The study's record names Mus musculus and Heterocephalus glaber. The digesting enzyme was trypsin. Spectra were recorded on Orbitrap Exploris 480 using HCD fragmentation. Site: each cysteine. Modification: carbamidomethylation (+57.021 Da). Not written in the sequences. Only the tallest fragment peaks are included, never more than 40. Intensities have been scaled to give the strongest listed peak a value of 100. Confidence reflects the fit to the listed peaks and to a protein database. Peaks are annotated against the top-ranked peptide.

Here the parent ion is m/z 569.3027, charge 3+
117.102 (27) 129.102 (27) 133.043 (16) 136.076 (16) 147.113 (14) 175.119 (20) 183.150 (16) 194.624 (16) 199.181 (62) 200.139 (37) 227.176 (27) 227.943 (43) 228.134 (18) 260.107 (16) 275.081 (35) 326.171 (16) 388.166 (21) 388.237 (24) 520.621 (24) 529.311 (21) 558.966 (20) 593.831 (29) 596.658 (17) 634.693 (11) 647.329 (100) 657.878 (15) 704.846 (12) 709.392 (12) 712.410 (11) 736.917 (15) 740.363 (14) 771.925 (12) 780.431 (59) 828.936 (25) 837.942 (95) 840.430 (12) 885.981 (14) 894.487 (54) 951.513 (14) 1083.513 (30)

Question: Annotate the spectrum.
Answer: 147.11 = y1 +K, 709.39 = y6, 840.43 = y7 +M, 1083.51 = y9 +DQ, 647.33 = y11^2+ +PL, 704.85 = y12^2+ +D, 740.36 = y13^2+ +A, 227.18 = b2 +IL, 129.10 = y1-H2O, 199.18 = a2, 326.17 = internal DPL, 136.08 = imm Y

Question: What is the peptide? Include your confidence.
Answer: ILADPLDQMKAEAYK
Confidence in the match: 99%